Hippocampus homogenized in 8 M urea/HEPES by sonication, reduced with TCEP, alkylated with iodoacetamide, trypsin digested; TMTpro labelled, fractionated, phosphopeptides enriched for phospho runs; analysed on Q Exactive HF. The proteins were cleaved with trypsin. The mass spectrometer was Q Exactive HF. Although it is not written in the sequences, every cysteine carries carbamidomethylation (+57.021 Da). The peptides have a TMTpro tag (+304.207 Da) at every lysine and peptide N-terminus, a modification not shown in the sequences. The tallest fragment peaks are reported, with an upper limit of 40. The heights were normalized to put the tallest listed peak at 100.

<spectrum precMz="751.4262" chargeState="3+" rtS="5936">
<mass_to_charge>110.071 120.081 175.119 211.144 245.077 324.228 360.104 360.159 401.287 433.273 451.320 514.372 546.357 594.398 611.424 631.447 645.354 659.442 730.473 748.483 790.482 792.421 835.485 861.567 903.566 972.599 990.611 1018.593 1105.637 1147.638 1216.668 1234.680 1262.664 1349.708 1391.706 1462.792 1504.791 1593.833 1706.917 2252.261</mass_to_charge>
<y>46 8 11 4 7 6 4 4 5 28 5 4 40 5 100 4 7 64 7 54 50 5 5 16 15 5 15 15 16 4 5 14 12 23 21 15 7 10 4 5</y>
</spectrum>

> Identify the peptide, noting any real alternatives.
QLLMLDEDEIHPLLIR
Certainty: 99%

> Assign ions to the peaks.
H immonium: 110.07
y1: 175.12
internal PL: 211.14
internal DE: 245.08
internal PLL: 324.23
internal DED: 360.10
internal MLD: 360.16
y3: 401.29
b1: 433.27
y4: 514.37
b2: 546.36
y5-NH3: 594.40
y5: 611.42
a3: 631.45
b3: 659.44
y6: 748.48
b4: 790.48
y7: 861.57
b5: 903.57
y8-H2O: 972.60
y8: 990.61
b6: 1018.59
y9: 1105.64
b7: 1147.64
y10-H2O: 1216.67
y10: 1234.68
b8: 1262.66
y11: 1349.71
b9: 1391.71
y12: 1462.79
b10: 1504.79
y13: 1593.83
y14: 1706.92
parent: 2252.26

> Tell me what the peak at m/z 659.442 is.
Peak at m/z 659.442, assigned b3: the first 3 residues (QLL), charge 1+.

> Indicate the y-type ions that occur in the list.
y1, y3, y4, y5, y6, y7, y8, y9, y10, y11, y12, y13 and y14.

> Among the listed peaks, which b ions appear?
b1, b2, b3, b4, b5, b6, b7, b8, b9 and b10.

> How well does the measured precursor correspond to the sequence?
The m/z calculates to 751.4263, so the error is -0.1 ppm.